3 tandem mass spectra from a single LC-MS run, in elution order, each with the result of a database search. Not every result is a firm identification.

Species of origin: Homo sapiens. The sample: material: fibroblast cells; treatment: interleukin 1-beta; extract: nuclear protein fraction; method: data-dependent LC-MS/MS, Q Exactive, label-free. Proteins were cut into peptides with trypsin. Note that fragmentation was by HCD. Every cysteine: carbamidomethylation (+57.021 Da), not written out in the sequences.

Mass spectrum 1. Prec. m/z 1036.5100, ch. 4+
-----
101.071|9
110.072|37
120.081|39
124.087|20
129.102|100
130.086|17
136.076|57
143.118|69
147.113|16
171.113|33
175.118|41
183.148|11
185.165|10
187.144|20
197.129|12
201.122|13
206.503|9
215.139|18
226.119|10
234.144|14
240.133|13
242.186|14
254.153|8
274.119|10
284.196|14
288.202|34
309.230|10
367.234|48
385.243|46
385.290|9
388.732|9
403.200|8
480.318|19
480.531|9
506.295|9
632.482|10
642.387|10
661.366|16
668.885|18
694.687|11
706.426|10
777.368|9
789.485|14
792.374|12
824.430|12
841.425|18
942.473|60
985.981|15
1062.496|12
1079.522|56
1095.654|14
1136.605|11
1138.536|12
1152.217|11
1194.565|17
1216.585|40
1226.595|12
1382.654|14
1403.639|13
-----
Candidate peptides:
#1 GILTLKYPMEHGIITNWDDMEK(+42.01)IWHHTFYNELR | tentative
#2 GILTLK(+42.01)YPMEHGIITNWDDMEKIWHHTFYNELR | doubtful
The doubt is over which residue is modified.
Assigned peaks, assuming the first:
m/z 110.072: imm H
m/z 120.081: imm F
m/z 136.076: imm Y
m/z 143.118: a2
m/z 171.113: b2
m/z 175.118: y1
m/z 187.144: int LT-CO
m/z 197.129: int LT-H2O
m/z 215.139: int LT
m/z 242.186: int LK
m/z 284.196: b3
m/z 288.202: y2
m/z 367.234: b4-H2O
m/z 385.243: b4
m/z 480.318: b5-H2O
m/z 506.295: int TLKY
m/z 789.485: b7
m/z 841.425: y6
m/z 942.473: y7
m/z 1062.496: y8-NH3
m/z 1079.522: y8
m/z 1216.585: y9

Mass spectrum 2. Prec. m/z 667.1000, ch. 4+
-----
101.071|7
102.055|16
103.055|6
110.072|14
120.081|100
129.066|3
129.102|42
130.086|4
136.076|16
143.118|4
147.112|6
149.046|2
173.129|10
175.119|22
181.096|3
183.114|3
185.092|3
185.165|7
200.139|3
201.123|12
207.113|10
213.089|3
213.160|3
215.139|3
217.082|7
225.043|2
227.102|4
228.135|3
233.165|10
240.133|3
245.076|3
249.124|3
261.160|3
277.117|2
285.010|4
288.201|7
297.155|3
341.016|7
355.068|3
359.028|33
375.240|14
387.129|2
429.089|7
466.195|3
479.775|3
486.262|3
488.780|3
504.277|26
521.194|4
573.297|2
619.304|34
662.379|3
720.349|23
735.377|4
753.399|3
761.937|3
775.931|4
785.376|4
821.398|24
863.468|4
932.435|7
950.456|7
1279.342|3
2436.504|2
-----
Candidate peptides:
#1 EPEQLRKLFIGGLSFETTDESLR | fairly confident
Assigned peaks:
m/z 101.071: imm Q
m/z 102.055: a1
m/z 120.081: imm F
m/z 173.129: int LS-CO
m/z 175.119: y1
m/z 183.114: int LS-H2O
m/z 201.123: int LS
m/z 217.082: int TD
m/z 227.102: b2
m/z 228.135: int IGG
m/z 233.165: int LF-CO
m/z 245.076: int DE
m/z 249.124: int FE-CO
m/z 261.160: int LF
m/z 277.117: int FE
m/z 288.201: y2
m/z 375.240: y3
m/z 466.195: b4-H2O
m/z 486.262: y4-H2O
m/z 488.780: b8-H2O++
m/z 504.277: y4
m/z 619.304: y5
m/z 720.349: y6
m/z 735.377: b6-H2O
m/z 753.399: b6
m/z 775.931: b14-H2O++
m/z 821.398: y7
m/z 863.468: b7-H2O
m/z 932.435: y8-H2O
m/z 950.456: y8

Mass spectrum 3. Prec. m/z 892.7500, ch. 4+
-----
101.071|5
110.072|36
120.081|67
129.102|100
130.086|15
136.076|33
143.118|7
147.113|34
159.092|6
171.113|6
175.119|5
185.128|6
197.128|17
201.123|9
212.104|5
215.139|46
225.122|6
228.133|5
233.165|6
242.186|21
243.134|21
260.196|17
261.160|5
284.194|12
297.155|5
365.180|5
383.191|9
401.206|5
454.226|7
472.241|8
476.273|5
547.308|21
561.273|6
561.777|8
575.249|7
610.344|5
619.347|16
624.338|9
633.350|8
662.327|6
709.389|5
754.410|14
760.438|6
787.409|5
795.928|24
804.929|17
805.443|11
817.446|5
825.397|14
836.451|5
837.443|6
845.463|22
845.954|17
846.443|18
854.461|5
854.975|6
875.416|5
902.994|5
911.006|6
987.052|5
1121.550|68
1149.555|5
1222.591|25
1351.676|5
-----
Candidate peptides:
#1 ELASALKSALSGHLETVILGLLKTPAQYDASELK as its M+1 isotope | fairly confident
Assigned peaks:
m/z 101.071: imm Q
m/z 110.072: imm H
m/z 129.102: y1-H2O
m/z 130.086: y1-NH3
m/z 136.076: imm Y
m/z 143.118: int LG-CO
m/z 147.113: y1
m/z 171.113: int LG
m/z 185.128: int LA
m/z 201.123: int LS
m/z 215.139: a2
m/z 225.122: b2-H2O
m/z 242.186: y2-H2O
m/z 243.134: b2
m/z 260.196: y2
m/z 284.194: int ILG
m/z 297.155: int PAQ
m/z 383.191: b4-H2O
m/z 401.206: b4
m/z 454.226: b5-H2O
m/z 472.241: b5
m/z 476.273: y4
m/z 547.308: y5
m/z 561.273: y10++
m/z 561.777: y10++ isotope
m/z 575.249: int PAQYD
m/z 624.338: b13-H2O++
m/z 633.350: b13++
m/z 662.327: y6
m/z 754.410: b15++
m/z 795.928: b16-H2O++
m/z 804.929: b16++
m/z 817.446: y15++
m/z 825.397: y7
m/z 845.463: b17-H2O++
m/z 845.954: b17-NH3++
m/z 854.461: b17++
m/z 911.006: b18++
m/z 987.052: b20-H2O++
m/z 1121.550: y10
m/z 1222.591: y11